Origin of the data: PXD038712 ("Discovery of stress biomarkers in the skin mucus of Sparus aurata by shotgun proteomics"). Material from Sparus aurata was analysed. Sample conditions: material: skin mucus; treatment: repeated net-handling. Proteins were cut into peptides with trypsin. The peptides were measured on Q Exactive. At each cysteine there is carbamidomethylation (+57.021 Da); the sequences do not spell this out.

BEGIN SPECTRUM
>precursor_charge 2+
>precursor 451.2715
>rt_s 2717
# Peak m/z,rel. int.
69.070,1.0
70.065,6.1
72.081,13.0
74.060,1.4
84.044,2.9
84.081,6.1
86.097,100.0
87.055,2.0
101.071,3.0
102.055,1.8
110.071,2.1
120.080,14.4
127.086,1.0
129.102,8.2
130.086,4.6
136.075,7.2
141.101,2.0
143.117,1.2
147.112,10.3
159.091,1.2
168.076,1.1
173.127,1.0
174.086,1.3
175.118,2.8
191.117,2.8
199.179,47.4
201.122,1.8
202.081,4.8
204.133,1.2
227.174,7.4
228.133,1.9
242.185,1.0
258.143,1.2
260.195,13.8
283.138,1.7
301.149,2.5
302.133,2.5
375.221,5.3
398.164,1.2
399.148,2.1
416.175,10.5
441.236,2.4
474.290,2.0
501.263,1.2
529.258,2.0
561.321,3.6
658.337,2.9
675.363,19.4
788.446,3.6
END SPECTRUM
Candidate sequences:
* LINSVDIK | 99%
Error: +0.5 ppm; Explained intensity: 81%; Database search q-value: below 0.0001; Observed mass: 900.528 Da; Order taken from the database: none
Peak labels:
72.081	imm V
84.081	imm K-NH3
86.097	imm L/I
87.055	imm N
129.102	y1-H2O
130.086	y1-NH3
147.112	y1
174.086	internal-NS-CO
199.179	a2
202.081	internal-NS
227.174	b2
228.133	internal-IN
242.185	y2-H2O
260.195	y2
283.138	internal-NSV-H2O
301.149	internal-NSV
302.133	internal-SVD
375.221	y3
416.175	internal-NSVD
474.290	y4
561.321	y5
658.337	y6-NH3
675.363	y6
788.446	y7